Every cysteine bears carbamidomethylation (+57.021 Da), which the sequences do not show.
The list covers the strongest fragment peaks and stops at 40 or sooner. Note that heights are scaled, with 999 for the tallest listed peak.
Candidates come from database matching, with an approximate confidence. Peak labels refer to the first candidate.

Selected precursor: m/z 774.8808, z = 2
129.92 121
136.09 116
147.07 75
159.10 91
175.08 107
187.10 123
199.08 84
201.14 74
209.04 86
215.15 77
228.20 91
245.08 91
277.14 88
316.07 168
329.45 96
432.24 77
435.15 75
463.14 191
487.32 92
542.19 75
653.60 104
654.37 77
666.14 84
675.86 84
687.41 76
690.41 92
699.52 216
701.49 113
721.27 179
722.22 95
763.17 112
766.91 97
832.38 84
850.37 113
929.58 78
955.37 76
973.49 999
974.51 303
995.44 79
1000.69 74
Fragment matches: 175.08: y1 +R; 973.49: y9; 487.32: y9++; 187.10: b2 +AD; 316.07: b3 +E; 463.14: b4 +F; 215.15: y2-NH3; 955.37: y9-H2O; 159.10: a2; 435.15: a4; 974.51: y9 13C
Possible sequences: {"ADEFIPLLSDSEGR": "90%"}
Molecular formula: C67H105N17O25; Calculated mass: 1547.7468 Da; Error: +0.2 ppm; Explained intensity: 45%; Measured neutral mass: 1547.747 Da; Residues the ladder does not order: A1-D2, P6-G13

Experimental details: Proteolysis was carried out with trypsin. Recorded with HCD fragmentation (instrument: Orbitrap Fusion). Fragment masses are of low resolution, good to about 0.5 m/z.